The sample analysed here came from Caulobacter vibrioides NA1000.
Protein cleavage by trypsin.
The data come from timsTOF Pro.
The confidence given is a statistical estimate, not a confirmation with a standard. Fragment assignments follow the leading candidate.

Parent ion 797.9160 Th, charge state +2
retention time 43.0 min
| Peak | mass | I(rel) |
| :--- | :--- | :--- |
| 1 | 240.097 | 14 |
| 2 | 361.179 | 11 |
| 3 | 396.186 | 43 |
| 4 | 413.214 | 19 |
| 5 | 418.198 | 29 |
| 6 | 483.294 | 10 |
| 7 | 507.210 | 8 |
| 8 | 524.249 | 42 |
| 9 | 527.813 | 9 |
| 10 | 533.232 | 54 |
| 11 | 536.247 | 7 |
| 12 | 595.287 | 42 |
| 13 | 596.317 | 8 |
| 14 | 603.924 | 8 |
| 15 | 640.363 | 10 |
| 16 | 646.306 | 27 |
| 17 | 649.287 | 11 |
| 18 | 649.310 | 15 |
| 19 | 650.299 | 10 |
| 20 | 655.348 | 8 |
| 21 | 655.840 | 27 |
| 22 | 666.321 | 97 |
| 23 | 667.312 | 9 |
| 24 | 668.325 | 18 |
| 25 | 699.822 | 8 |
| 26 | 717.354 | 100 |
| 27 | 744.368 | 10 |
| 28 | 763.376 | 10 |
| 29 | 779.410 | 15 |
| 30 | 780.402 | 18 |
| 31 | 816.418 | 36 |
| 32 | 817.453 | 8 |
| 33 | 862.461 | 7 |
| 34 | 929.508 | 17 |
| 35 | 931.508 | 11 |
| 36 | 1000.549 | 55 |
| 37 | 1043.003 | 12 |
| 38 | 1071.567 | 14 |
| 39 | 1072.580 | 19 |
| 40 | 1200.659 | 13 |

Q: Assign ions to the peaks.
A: 361.179: y3; 418.198: y4; 533.232: y5; 646.306: y6; 717.354: y7; 816.418: y8; 929.508: y9; 1000.549: y10; 1071.567: y11; 396.186: b4; 524.249: b5; 595.287: b6; 666.321: b7; 779.410: b8; 655.348: y13-H2O++; 655.840: y13-NH3++; 649.287: b7-NH3; 931.508: b10-H2O; 413.214: int GVQQ

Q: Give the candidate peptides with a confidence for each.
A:
- [Gln->pyro-Glu]-QGVQQAALVAIDGEGR (confidence 0.99)

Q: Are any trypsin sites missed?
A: Count: 0.

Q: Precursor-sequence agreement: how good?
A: Expected m/z 797.9128; deviation +4.0 ppm.

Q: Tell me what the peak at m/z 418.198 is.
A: m/z 418.198 is assigned as y4, that is, the last 4 residues (GEGR), charge 1+.